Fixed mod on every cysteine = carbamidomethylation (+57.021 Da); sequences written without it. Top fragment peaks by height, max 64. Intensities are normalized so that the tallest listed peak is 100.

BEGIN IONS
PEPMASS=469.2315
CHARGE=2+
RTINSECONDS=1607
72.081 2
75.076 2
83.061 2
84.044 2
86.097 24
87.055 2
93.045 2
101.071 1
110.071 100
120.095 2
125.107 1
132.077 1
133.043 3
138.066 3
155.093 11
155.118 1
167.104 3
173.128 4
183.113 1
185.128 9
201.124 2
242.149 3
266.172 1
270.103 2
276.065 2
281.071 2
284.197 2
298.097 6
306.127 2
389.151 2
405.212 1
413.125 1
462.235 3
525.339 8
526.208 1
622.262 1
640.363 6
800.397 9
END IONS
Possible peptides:
- HCDLQVR[+10.0083]: 0.99
Mods: a heavy SILAC label on R7
Elemental formula: C31[13C]6H62N10[15N]4O12S
Calculated mass: 936.4475 Da
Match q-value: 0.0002
Protein match: Eukaryotic translation initiation factor 3 subunit A (EIF3A, Q14152)
Species: Homo sapiens
Annotated peaks:
imm V: 72.08
imm Q-NH3: 84.04
imm L/I: 86.10
imm Q: 101.07
imm H: 110.07
imm C(cam): 133.04
y1+: 185.13
int. LQ: 242.15
a2+: 270.10
int. CD: 276.07
y2+: 284.20
b2+: 298.10
int. CDL: 389.15
b3+: 413.13
y4+: 525.34
b4+: 526.21
y5+: 640.36
y6+: 800.40

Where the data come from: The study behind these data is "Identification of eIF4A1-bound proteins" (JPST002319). The material is from Homo sapiens. Sample conditions: strain: HEK293; material: cells; extract: streptavidin pulldown; silac mix: light naive cells vs heavy SBP-tagged eIF4A1-expressing cells. The protease here was trypsin. Source instrument: Q Exactive.